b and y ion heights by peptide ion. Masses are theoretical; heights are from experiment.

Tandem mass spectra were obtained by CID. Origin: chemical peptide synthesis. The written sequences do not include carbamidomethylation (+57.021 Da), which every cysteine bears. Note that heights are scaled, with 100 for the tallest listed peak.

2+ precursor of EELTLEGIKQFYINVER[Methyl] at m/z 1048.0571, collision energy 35
	318.1772 1 <y_2>
	372.1765 2 <b_3>
	417.2456 2 <y_3>
	473.2242 2 <b_4>
	531.2885 10 <y_4>
	586.3083 3 <b_5>
	605.8326 3 <y_9^2>
	644.3726 11 <y_5>
	644.8428 2 <b_11^2>
	662.3746 1 <y_10^2>
	690.8853 5 <y_11^2>
	715.3509 3 <b_6>
	726.3745 1 <b_12^2>
	755.4066 7 <y_12^2>
	772.3723 7 <b_7>
	782.9165 2 <b_13^2>
	807.4359 27 <y_6>
	811.9487 12 <y_13^2>
	862.4725 20 <y_14^2>
	885.4564 8 <b_8>
	919.0145 28 <y_15^2>
	954.5043 49 <y_7>
	983.5358 12 <y_16^2>
	1013.5513 2 <b_9>
	1082.5629 79 <y_8>
	1141.6100 11 <b_10>
	1210.6578 100 <y_9>
	1288.6783 8 <b_11>
	1323.7419 16 <y_10>
	1380.7634 87 <y_11>
	1451.7417 4 <b_12>
	1509.8060 35 <y_12>
	1564.8257 5 <b_13>
	1622.8900 7 <y_13>
	1678.8687 2 <b_14>
	1723.9377 3 <y_14>
	1777.9371 2 <b_15>
	1906.9796 7 <b_16>

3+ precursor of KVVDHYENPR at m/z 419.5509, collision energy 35
	136.5895 6 <y_2^2>
	272.1717 5 <y_2>
	290.1661 6 <b_5^2>
	339.6639 13 <y_5^2>
	371.6978 5 <b_6^2>
	386.2146 12 <y_3>
	408.1934 73 <y_6^2>
	436.2191 3 <b_7^2>
	442.2660 3 <b_4>
	465.7068 5 <y_7^2>
	493.2405 1 <b_8^2>
	515.2573 87 <y_4>
	564.7753 100 <y_9^2>
	579.3250 9 <b_5>
	678.3206 16 <y_5>

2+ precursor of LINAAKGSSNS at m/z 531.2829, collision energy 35
	220.0928 2 <y_2>
	227.1754 20 <b_2>
	290.1403 2 <y_6^2>
	307.1248 3 <y_3>
	341.2183 11 <b_3>
	394.1569 2 <y_4>
	412.2554 13 <b_4>
	418.1989 9 <y_9^2>
	421.7402 1 <b_9^2>
	451.1783 7 <y_5>
	474.7409 5 <y_10^2>
	478.7616 26 <b_10^2>
	483.2926 13 <b_5>
	579.2733 11 <y_6>
	611.3875 6 <b_6>
	650.3104 26 <y_7>
	668.4090 2 <b_7>
	721.3475 15 <y_8>
	755.4410 9 <b_8>
	835.3904 100 <y_9>
	842.4730 6 <b_9>
	948.4745 1 <y_10>
	956.5160 2 <b_10>

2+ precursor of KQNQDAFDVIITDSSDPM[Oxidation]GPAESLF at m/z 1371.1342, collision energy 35
	499.2623 1 <b_4>
	614.2892 6 <b_5>
	663.3348 5 <y_6>
	685.3264 4 <b_6>
	687.3566 2 <b_12^2>
	720.3563 13 <y_7>
	832.3948 10 <b_7>
	867.3917 2 <y_8>
	889.4156 2 <b_16^2>
	947.4218 17 <b_8>
	964.4445 100 <y_9>
	1011.4597 2 <b_18^2>
	1046.4901 31 <b_9>
	1079.4714 10 <y_10>
	1088.4968 6 <b_20^2>
	1124.0154 1 <b_21^2>
	1159.5742 67 <b_10>
	1166.5034 6 <y_11>
	1188.5366 8 <b_22^2>
	1232.0526 6 <b_23^2>
	1253.5354 14 <y_12>
	1272.6583 70 <b_11>
	1288.5947 11 <b_24^2>
	1373.7059 1 <b_12>
	1469.6101 34 <y_14>
	1488.7329 20 <b_13>
	1575.7649 7 <b_14>
	1582.6941 28 <y_15>
	1662.7970 8 <b_15>
	1695.7782 12 <y_16>
	1777.8239 59 <b_16>
	1794.8466 3 <y_17>
	1909.8735 2 <y_18>

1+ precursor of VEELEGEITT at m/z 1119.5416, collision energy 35
	358.1609 1 <b_3>
	471.2449 2 <b_4>
	600.2875 7 <b_5>
	649.3039 3 <y_6>
	657.3090 6 <b_6>
	762.3880 3 <y_7>
	786.3516 39 <b_7>
	891.4305 4 <y_8>
	899.4357 100 <b_8>
	1000.4833 52 <b_9>

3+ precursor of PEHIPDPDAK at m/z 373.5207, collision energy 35
	147.1128 6 <y_1>
	215.6185 3 <y_4^2>
	218.1499 71 <y_2>
	227.1026 7 <b_2>
	239.1264 5 <b_4^2>
	287.6528 2 <b_5^2>
	321.6583 43 <y_6^2>
	333.1768 2 <y_3>
	345.1663 65 <b_6^2>
	364.1616 62 <b_3>
	393.6927 2 <b_7^2>
	430.2296 31 <y_4>
	446.7298 4 <y_8^2>
	451.2061 100 <b_8^2>
	477.2456 32 <b_4>
	486.7247 3 <b_9^2>
	511.2511 3 <y_9^2>
	545.2566 4 <y_5>
	574.2984 1 <b_5>
	642.3093 17 <y_6>
	689.3253 16 <b_6>

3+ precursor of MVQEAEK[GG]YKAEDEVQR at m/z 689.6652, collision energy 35
	231.1162 7 <b_2>
	303.1775 2 <y_2>
	359.1747 8 <b_3>
	402.2459 5 <y_3>
	423.7012 1 <y_7^2>
	488.2173 20 <b_4>
	531.2885 18 <y_4>
	559.2545 5 <b_5>
	569.2804 17 <y_9^2>
	611.3002 9 <b_9^2>
	646.3155 37 <y_5>
	711.3401 5 <b_11^2>
	754.8706 25 <y_11^2>
	768.8536 9 <b_12^2>
	775.3581 14 <y_6>
	790.3892 44 <y_12^2>
	833.3749 8 <b_13^2>
	846.3952 62 <y_7>
	854.9105 59 <y_13^2>
	918.9398 100 <y_14^2>
	930.4349 5 <b_7>
	946.9384 3 <b_15^2>
	968.4739 13 <y_15^2>
	974.4902 6 <y_8>
	1093.4983 12 <b_8>
	1137.5535 1 <y_9>

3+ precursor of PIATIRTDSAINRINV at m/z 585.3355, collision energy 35
	211.1441 3 <b_2>
	282.1812 1 <b_3>
	434.7480 3 <b_8^2>
	478.2640 2 <b_9^2>
	513.7825 3 <b_10^2>
	570.3246 2 <b_11^2>
	615.3573 4 <y_5>
	629.8467 2 <y_11^2>
	686.3888 2 <y_12^2>
	728.4413 3 <y_6>
	736.9126 13 <y_13^2>
	753.4617 1 <b_7>
	761.9387 4 <b_14^2>
	772.4312 100 <y_14^2>
	818.9601 6 <b_15^2>
	828.9732 8 <y_15^2>
	886.5105 3 <y_8>
	955.5208 1 <b_9>

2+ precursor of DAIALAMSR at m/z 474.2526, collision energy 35
	175.1190 14 <y_1>
	187.0713 18 <b_2>
	232.6179 1 <y_4^2>
	262.1510 18 <y_2>
	289.1600 2 <y_5^2>
	300.1554 47 <b_3>
	324.6785 3 <y_6^2>
	371.1925 44 <b_4>
	381.2206 25 <y_7^2>
	393.1915 37 <y_3>
	416.7391 4 <y_8^2>
	464.2286 86 <y_4>
	484.2766 43 <b_5>
	555.3137 30 <b_6>
	577.3126 48 <y_5>
	648.3497 100 <y_6>
	686.3542 14 <b_7>
	761.4338 15 <y_7>
	773.3862 11 <b_8>

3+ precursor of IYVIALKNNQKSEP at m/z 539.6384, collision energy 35
	277.1547 15 <b_2>
	351.6745 2 <y_6^2>
	376.2231 6 <b_3>
	472.7434 2 <y_8^2>
	489.3072 2 <b_4>
	515.3082 1 <b_9^2>
	529.2855 5 <y_9^2>
	560.3442 2 <b_5>
	564.8040 14 <y_10^2>
	621.3461 33 <y_11^2>
	670.8802 100 <y_12^2>
	673.4283 2 <b_6>
	751.4223 22 <b_13^2>
	752.4119 17 <y_13^2>

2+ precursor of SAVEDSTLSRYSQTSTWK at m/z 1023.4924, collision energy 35
	333.1921 14 <y_2>
	387.1874 3 <b_4>
	434.2398 11 <y_3>
	502.2144 5 <b_5>
	521.2719 14 <y_4>
	523.7593 1 <b_10^2>
	578.7909 2 <y_9^2>
	589.2464 5 <b_6>
	605.2910 2 <b_11^2>
	622.3195 23 <y_5>
	690.2941 5 <b_7>
	712.8362 2 <b_13^2>
	729.3728 2 <y_12^2>
	750.3781 11 <y_6>
	772.8888 100 <y_13^2>
	803.3781 7 <b_8>
	806.8761 3 <b_15^2>
	830.4023 26 <y_14^2>
	837.4101 31 <y_7>
	857.4000 3 <b_16^2>
	890.4102 3 <b_9>
	894.9236 11 <y_15^2>
	944.4578 19 <y_16^2>
	950.4396 9 <b_17^2>
	979.9763 15 <y_17^2>
	1000.4734 22 <y_8>
	1046.5112 20 <b_10>
	1156.5746 10 <y_9>
	1209.5746 22 <b_11>
	1243.6066 25 <y_10>
	1296.6067 26 <b_12>
	1356.6907 7 <y_11>
	1424.6652 25 <b_13>
	1457.7383 9 <y_12>
	1525.7129 15 <b_14>
	1544.7704 5 <y_13>
	1612.7449 12 <b_15>
	1659.7972 6 <y_14>
	1713.7926 24 <b_16>
	1788.8398 2 <y_15>
	1899.8719 8 <b_17>

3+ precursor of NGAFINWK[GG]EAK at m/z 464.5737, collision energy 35
	147.1128 3 <y_1>
	172.0717 6 <b_2>
	218.1499 9 <y_2>
	243.1088 13 <b_3>
	295.1689 8 <y_4^2>
	347.1925 10 <y_3>
	388.2085 11 <y_5^2>
	390.1772 7 <b_4>
	445.2299 31 <y_6^2>
	501.7720 39 <y_7^2>
	503.2613 4 <b_5>
	523.2643 2 <b_8^2>
	575.3062 100 <y_8^2>
	587.7856 4 <b_9^2>
	589.3304 13 <y_4>
	610.8248 46 <y_9^2>
	617.3042 4 <b_6>
	623.3042 5 <b_10^2>
	639.3355 27 <y_10^2>
	775.4097 4 <y_5>
	889.4526 2 <y_6>

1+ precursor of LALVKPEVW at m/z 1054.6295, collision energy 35
	298.2125 4 <b_3>
	397.2809 21 <b_4>
	525.3759 5 <b_5>
	530.2609 12 <y_4>
	622.4286 2 <b_6>
	658.3559 30 <y_5>
	751.4713 10 <b_7>
	757.4243 9 <y_6>
	850.5397 100 <b_8>
	870.5084 5 <y_7>